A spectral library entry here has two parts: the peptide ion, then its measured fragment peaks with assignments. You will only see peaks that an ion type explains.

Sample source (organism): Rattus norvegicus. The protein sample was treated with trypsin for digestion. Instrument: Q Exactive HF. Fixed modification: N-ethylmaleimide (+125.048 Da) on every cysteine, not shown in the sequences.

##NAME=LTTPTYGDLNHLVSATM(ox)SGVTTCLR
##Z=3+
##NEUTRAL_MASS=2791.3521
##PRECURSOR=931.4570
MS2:
> 197.128 93 b2-H2O
> 215.139 54 b2
> 288.202 31 y2
> 298.175 69 b3-H2O
> 718.351 52 y5
> 874.438 70 y7
> 944.461 34 b9-H2O
> 961.477 100 y8
> 1044.506 36 y9-CH4SO
> 1058.507 43 y19++
> 1108.531 55 y9
> 1109.541 59 y9 isotope
> 1110.552 64 y9 2nd isotope
> 1207.096 58 y22-CH4SO++
> 1209.551 35 y10
> 1239.095 61 y22++
> 1280.596 43 y11
> 1367.617 88 y12
> 1402.691 43 y13-CH4SO
> 1466.699 53 y13
Est. probability: 99%

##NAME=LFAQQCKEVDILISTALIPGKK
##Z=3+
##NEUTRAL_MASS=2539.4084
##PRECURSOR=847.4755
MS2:
> 186.123 4 int(GK)
> 199.180 7 int(IL-CO)
> 200.102 5 int(AQ)
> 201.123 7 int(IS)
> 227.175 6 int(IL)
> 229.118 4 int(EV)
> 233.164 19 a2
> 261.159 18 b2
> 275.207 3 y2
> 283.176 21 int(PGK)
> 286.175 3 int(TAL)
> 332.196 4 b3
> 373.208 7 int(ISTA)
> 411.269 4 y4-H2O
> 429.281 100 y4
> 460.252 3 b4
> 542.365 11 y5
> 586.790 3 b9++
> 588.318 3 b5
> 644.304 35 b10++
> 655.449 12 y6
> 700.846 17 b11++
> 726.485 15 y7
> 757.387 8 b12++
> 827.536 15 y8
> 914.565 47 y9
> 926.458 5 b7-H2O
> 1027.646 22 y10
> 1073.499 7 b8
> 1140.728 5 y11
> 1172.580 7 b9
> 1287.601 29 b10
> 1400.685 16 b11
> 1513.758 9 b12
Est. probability: 99%

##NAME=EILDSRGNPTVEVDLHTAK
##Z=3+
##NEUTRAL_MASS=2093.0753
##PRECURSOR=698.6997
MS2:
> 147.113 10 y1
> 171.113 17 int(PT-CO)
> 181.097 11 int(PT-H2O)
> 199.107 6 int(PT)
> 201.123 7 y2-NH3
> 215.139 100 a2
> 225.123 10 b2-H2O
> 229.117 10 int(LD)
> 239.113 6 int(HT)
> 243.134 21 b2
> 319.196 17 y3
> 415.202 10 int(SRGN)
> 438.245 6 y4-H2O
> 456.256 21 y4
> 533.271 7 b10-H2O++
> 569.342 24 y5
> 667.344 6 y6-NH3
> 684.367 27 y6
> 783.436 23 y7
> 812.427 20 y15++
> 867.430 43 b8-H2O
> 869.939 12 y16++
> 885.444 27 b8
> 894.470 13 y8-H2O
> 912.477 42 y8
> 917.472 10 y17-H2O++
> 926.482 31 y17++
> 1011.545 29 y9
> 1065.526 11 b10-H2O
> 1083.532 5 b10
Est. probability: 99%

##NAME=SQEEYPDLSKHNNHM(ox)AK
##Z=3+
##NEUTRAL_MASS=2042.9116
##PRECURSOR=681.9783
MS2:
> 147.112 13 y1
> 198.087 10 b2-H2O
> 199.071 17 b2-NH3
> 213.087 27 int(PD)
> 216.098 100 b2
> 231.097 8 int(EE-CO)
> 241.081 14 int(EE-H2O)
> 259.092 23 int(EE)
> 301.186 10 y3-CH4SO
> 326.170 9 int(PDL)
> 328.114 12 b3-NH3
> 345.139 20 b3
> 365.185 15 y3
> 457.157 10 b4-NH3
> 541.294 10 int(PDLSK)
> 598.302 19 y10++
> 666.330 10 y6-CH4SO
> 672.344 71 y12-CH4SO++
> 695.331 8 y12-H2O++
> 695.835 13 y12-NH3++
> 704.345 72 y12++
> 730.325 10 y6
> 753.873 16 y13-CH4SO++
> 777.354 8 y13-NH3++
> 785.875 23 y13++
> 786.377 27 y13++ isotope
> 803.390 21 y7-CH4SO
> 818.393 10 y14-CH4SO++
> 850.395 13 y14++
> 867.387 25 y7
> 882.920 19 y15-CH4SO++
> 905.909 12 y15-H2O++
> 914.922 20 y15++
> 1082.509 11 y9
> 1407.671 8 y12
Est. probability: 99%